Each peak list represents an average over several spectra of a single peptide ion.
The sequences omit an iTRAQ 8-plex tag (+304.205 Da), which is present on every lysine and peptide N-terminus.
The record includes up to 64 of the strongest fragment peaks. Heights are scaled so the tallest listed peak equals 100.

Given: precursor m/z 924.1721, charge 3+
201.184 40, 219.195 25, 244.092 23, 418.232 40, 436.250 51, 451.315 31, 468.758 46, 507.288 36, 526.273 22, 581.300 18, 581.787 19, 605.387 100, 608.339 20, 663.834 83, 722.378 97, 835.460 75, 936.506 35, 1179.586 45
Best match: MATNLTDQFAALAALSQNPGK
Posterior probability: 90%
Modified residues: only the fixed ones; Chemical formula: C107[13C]14H200N32[15N]2O37S; Theoretical neutral mass: 2769.4945 Da; Share of listed intensity explained: 64%; Order not fixed by the main ion series: D7-Q8, F9-N18, P19-G20
Peaks accounted for:
201.184 40 unassigned, 219.195 25 unassigned, 244.092 23 int DQ, 418.232 40 unassigned, 436.250 51 b1, 451.315 31 y1, 468.758 46 unassigned, 507.288 36 b2, 526.273 22 unassigned, 581.300 18 unassigned, 581.787 19 unassigned, 605.387 100 y3, 608.339 20 b3, 663.834 83 unassigned, 722.378 97 b4, 835.460 75 b5, 936.506 35 b6, 1179.586 45 b8

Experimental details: Taxon: Arabidopsis thaliana. Note that fragmentation was by HCD.